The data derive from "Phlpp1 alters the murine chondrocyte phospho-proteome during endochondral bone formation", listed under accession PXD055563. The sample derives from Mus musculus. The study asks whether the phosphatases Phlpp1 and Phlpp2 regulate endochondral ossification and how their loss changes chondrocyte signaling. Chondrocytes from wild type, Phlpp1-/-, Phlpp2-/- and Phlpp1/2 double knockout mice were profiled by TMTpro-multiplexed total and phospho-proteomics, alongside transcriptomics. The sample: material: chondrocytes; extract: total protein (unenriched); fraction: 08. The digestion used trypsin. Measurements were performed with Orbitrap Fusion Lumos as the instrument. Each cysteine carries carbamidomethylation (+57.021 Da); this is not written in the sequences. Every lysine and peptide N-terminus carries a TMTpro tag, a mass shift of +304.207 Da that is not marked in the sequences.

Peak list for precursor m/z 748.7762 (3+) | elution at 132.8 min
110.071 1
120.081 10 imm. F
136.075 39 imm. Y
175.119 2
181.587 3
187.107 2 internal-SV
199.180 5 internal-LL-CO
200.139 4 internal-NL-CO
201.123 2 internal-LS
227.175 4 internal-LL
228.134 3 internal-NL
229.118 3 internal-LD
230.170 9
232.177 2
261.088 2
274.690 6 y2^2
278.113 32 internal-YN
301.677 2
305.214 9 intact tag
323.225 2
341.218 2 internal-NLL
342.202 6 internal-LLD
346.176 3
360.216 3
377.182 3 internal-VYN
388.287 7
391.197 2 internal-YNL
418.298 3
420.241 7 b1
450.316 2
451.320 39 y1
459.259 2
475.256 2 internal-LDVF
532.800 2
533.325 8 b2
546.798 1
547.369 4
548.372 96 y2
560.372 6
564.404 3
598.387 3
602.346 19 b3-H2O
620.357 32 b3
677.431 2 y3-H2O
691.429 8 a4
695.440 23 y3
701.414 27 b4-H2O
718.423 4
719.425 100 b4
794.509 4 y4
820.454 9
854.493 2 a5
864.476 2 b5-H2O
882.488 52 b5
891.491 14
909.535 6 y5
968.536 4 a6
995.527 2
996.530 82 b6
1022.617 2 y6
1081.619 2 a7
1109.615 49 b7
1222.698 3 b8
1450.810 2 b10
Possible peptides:
#1 DLSVYNLLLDVFPK - confident, 99%
Theoretical neutral mass: 2243.3063 Da
Share of listed intensity explained: 89%
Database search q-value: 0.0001
Observed mass: 2243.307 Da
Order not shown by the fragments: none